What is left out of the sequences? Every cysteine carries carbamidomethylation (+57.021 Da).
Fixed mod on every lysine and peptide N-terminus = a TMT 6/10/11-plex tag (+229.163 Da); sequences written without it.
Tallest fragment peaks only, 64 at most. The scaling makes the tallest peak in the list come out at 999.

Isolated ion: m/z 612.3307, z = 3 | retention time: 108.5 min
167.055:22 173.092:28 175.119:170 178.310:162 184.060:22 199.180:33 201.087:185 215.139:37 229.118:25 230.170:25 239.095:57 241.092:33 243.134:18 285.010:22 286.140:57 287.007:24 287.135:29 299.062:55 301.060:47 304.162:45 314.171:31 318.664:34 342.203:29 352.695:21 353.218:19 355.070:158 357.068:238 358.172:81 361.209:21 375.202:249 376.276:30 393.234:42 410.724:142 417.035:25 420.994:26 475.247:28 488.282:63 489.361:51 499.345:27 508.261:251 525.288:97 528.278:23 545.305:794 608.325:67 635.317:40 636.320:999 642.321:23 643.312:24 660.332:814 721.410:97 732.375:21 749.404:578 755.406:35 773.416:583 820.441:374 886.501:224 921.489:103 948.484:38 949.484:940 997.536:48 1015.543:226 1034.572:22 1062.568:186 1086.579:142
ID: YDQIAELLN(+0.98)GIAER (very strong, 99%)
Elemental formula: C78[13C]4H132N19[15N]O27 | Precursor mass error: +1.5 ppm | Matched intensity: 84% | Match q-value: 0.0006
Explained peaks: int(AE-CO) at 173.092, y1 at 175.119, int(AE) at 201.087, int(EL-CO) at 215.139, int(LN(+0.98)) at 229.118, whole tag at 230.170, int(EL) at 243.134, int(LN(+0.98)G) at 286.140, y2-NH3 at 287.135, y2 at 304.162, int(IAE) at 314.171, int(LLN(+0.98)) at 342.203, y3-NH3 at 358.172, y3 at 375.202, b1 at 393.234, y4 at 488.282, b2 at 508.261, y5-NH3 at 528.278, y5 at 545.305, a3 at 608.325, b3 at 636.320, y6-H2O at 642.321, y6-NH3 at 643.312, y6 at 660.332, a4 at 721.410, b4-NH3 at 732.375, b4 at 749.404, y7-H2O at 755.406, y7 at 773.416, b5 at 820.441, y8 at 886.501, a6 at 921.489, b6 at 949.484, y9-H2O at 997.536, y9 at 1015.543, a7 at 1034.572, b7 at 1062.568, y10 at 1086.579

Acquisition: Material from Arabidopsis thaliana was analysed. Seedlings lysed in urea/SDS buffer, FASP digestion, TMT6 labelling, offline pre-fractionation on Ultimate 3000, nano-LC-MS/MS on Orbitrap Fusion Lumos with EASY-nLC; Proteome Discoverer 2.1 and Scaffold Q+. Experimental condition: strain: Col-4; material: seedlings; genotype: wild type; medium: half-strength Murashige and Skoog, 1% sucrose, agar; fraction: 5. Digestion of the proteins employed trypsin. The fragmentation method was HCD, and the measurements were made on Orbitrap Fusion Lumos.